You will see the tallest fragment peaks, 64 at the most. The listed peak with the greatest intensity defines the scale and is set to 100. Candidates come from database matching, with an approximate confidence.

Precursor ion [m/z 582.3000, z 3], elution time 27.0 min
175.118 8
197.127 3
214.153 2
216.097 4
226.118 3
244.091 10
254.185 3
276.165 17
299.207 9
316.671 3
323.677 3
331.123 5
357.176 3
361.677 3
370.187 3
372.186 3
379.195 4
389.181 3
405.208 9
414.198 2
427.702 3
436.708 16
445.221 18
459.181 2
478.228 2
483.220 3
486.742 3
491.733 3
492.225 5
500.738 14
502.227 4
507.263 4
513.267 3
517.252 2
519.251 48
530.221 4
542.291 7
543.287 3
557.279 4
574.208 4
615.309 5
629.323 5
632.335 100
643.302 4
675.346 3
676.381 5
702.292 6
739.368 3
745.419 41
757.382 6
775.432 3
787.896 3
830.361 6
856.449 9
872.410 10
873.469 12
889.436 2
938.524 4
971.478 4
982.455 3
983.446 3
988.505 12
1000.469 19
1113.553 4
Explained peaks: y1 at 175.118, internal SQ at 216.097, internal QD at 244.091, y2 at 276.165, b2 at 299.207, y5++ at 316.671, internal SQD at 331.123, internal DQI at 357.176, b7-H2O++ at 370.187, internal KDGA at 372.186, b7++ at 379.195, y3 at 405.208, b8-H2O++ at 427.702, b8++ at 436.708, internal SQDQ at 459.181, b9-H2O++ at 491.733, b9-NH3++ at 492.225, b9++ at 500.738, y4-NH3 at 502.227, y4 at 519.251, b5 at 542.291, b10++ at 557.279, y5-NH3 at 615.309, b6 at 629.323, y5 at 632.335, b7-H2O at 739.368, y6 at 745.419, b7 at 757.382, y14++ at 787.896, y7-NH3 at 856.449, b8 at 872.410, y7 at 873.469, y8-NH3 at 971.478, b9-H2O at 982.455, b9-NH3 at 983.446, y8 at 988.505, b9 at 1000.469, b10 at 1113.553
Peptide candidates:
1) [Carbamidomethyl]-LKDGASQDQILNETR	0.75
2) LK[Carbamidomethyl]DGASQDQILNETR	0.05
Localization is not certain.
Neutral mass: 1743.878 Da

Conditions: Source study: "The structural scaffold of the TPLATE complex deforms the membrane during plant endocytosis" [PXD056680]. Sample organism: Arabidopsis thaliana. Proteins were proteolysed with trypsin.